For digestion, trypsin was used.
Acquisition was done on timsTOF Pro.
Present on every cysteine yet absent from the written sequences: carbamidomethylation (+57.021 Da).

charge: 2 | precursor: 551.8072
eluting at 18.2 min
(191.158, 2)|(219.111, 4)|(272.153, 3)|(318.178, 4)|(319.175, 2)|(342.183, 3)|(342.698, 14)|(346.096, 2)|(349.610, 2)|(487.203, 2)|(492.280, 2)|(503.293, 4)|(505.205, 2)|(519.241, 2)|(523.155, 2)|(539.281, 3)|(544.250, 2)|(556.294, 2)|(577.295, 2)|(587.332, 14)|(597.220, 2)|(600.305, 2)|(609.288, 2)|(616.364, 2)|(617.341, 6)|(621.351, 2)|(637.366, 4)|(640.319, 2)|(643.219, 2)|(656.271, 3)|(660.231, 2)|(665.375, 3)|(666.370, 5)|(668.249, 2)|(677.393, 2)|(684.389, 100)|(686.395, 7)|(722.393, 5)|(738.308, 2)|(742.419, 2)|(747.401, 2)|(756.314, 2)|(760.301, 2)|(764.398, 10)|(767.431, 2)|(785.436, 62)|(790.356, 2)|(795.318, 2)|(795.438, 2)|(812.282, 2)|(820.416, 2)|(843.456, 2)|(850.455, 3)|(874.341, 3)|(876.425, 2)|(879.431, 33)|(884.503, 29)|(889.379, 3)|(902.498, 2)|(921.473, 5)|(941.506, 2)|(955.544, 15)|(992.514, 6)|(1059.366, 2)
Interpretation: FAVTPPELTK, 99%
PTMs: none | Molecular formula: C52H83N11O15 | Monoisotopic mass: 1101.6070 Da | Mass error: -6.5 ppm | Explained intensity: 58% | Bonds covered: 5 of 9 | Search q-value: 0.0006 | Measured neutral mass: 1101.600 Da | Peptide ends: one end was not made by the enzyme | Residues the ladder does not order: P6-K10
Assigned peaks:
  587.332 y5
  684.389 y6 +P
  342.698 y6++
  785.436 y7 +T
  884.503 y8 +V
  955.544 y9 +A
  219.111 b2 +FA
  318.178 b3 +V
  767.431 y7-H2O